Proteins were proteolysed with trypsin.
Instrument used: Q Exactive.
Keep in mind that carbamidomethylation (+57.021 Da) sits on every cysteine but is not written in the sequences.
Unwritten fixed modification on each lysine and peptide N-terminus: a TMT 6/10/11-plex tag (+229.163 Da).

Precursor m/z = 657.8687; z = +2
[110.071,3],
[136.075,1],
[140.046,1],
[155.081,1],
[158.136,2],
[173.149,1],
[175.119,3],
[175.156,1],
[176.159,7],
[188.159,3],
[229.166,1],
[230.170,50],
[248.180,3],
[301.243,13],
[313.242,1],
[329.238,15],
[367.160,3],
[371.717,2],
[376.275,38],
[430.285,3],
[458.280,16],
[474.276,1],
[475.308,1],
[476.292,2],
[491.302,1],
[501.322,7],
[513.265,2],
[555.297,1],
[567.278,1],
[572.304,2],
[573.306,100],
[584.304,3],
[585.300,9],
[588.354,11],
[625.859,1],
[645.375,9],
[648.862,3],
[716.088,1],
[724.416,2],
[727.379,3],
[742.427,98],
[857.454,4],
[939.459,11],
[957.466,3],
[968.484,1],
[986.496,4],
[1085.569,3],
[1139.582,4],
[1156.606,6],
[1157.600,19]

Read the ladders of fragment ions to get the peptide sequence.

For the precursor at m/z 657.8687 in charge state 2+, the neutral mass is 1313.723 Da.

With water plus a proton (19.018) as the starting point, the y ladder from the C-terminus reads:
y1 376.275: +357.257 = K(+229.16)
y2 491.302: +115.027 = D
y3 588.354: +97.052 = P
y4 645.375: +57.021 = G
y5 742.427: +97.052 = P
y6 857.454: +115.027 = D
y7 986.496: +129.042 = E
What is left from the last y ion to MH+: 328.23 = V with the terminal +229.16

Start at 1.007 (a proton) and follow the b series from the N-terminus:
b1 329.238: +328.231 = V with the terminal +229.16
b2 458.280: +129.042 = E
b3 573.306: +115.026 = D
b5 727.379: +154.073 = a gap that fits G + P (order open)
b7 939.459: +212.080 = a gap that fits D + P (order open)
Gap from the last b ion to MH+ - H2O: 357.26 = K(+229.16)

The peptide comes out as VEDPGPDK, calculated mass 1313.723 Da.

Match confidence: 0.99
Ion assignments:
m/z 376.275: y1
m/z 491.302: y2
m/z 588.354: y3
m/z 645.375: y4
m/z 742.427: y5
m/z 371.717: y5++
m/z 857.454: y6
m/z 986.496: y7
m/z 329.238: b1
m/z 458.280: b2
m/z 573.306: b3
m/z 727.379: b5
m/z 939.459: b7
m/z 474.276: y2-NH3
m/z 724.416: y5-H2O
m/z 968.484: y7-H2O
m/z 555.297: b3-H2O
m/z 301.243: a1
m/z 430.285: a2
m/z 648.862: precursor-H2O++
m/z 155.081: internal PG
m/z 367.160: internal DPGP
m/z 230.170: cleaved tag